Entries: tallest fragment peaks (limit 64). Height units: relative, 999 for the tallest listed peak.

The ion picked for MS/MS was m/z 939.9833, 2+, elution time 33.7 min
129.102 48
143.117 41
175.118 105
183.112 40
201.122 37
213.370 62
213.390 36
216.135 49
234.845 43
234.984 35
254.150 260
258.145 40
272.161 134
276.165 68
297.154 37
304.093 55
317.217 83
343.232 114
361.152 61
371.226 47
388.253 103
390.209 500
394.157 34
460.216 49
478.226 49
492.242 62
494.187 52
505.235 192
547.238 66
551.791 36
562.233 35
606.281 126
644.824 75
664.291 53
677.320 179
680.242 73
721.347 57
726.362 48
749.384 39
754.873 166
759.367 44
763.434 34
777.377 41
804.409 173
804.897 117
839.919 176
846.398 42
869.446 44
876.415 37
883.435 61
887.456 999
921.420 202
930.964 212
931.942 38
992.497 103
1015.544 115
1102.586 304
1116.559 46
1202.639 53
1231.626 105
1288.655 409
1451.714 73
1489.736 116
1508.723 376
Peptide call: LSAVGYGESKPIATN[+0.9840]NTR 0.99
PTMs: deamidation on N15
Error: +2.0 ppm
Backbone bonds with an ion: 16 of 17
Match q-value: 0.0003
Precursor neutral mass: 1877.952 Da
Residues the ladder does not order: P11-I12
Interpreted peaks: [(175.118, "y1+"), (183.112, "b2-H2O+"), (201.122, "b2+"), (216.135, "int SK"), (254.150, "b3-H2O+"), (258.145, "int SAV"), (272.161, "b3+"), (276.165, "y2+"), (343.232, "a4+"), (371.226, "b4+"), (390.209, "y3+"), (505.235, "y4+"), (551.791, "y10++"), (606.281, "y5+"), (644.824, "y12++"), (677.320, "y6+"), (726.362, "y13++"), (749.384, "a8+"), (754.873, "y14++"), (759.367, "b8-H2O+"), (777.377, "b8+"), (804.409, "y15++"), (839.919, "y16++"), (846.398, "b9-H2O+"), (869.446, "y8-H2O+"), (883.435, "y17++"), (887.456, "y8+"), (930.964, "precursor-H2O++"), (992.497, "b10+"), (1015.544, "y9+"), (1102.586, "y10+"), (1202.639, "b12+"), (1231.626, "y11+"), (1288.655, "y12+"), (1451.714, "y13+"), (1489.736, "b15+"), (1508.723, "y14+")]

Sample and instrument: organism=Maribacter sp. MAR_2009_72. The study asks how particle-associated Maribacter strains degrade laminarin without a canonical polysaccharide utilization locus. Maribacter sp. MAR_2009_72 was grown on limiting casamino acids alone or with added laminarin, glucose or galactose, in triplicate cultures, and whole-cell proteomes were compared. Recorded for this sample: strain: MAR_2009_72 (DSM 29384); material: cells; medium: HaHa_100V with 0.3 g/L casamino acids; treatment: galactose; dose: 2 g/L; time: harvest at OD600 0.25. Cleaved with trypsin. Fragmentation was carried out by HCD, with Q Exactive HF as the instrument.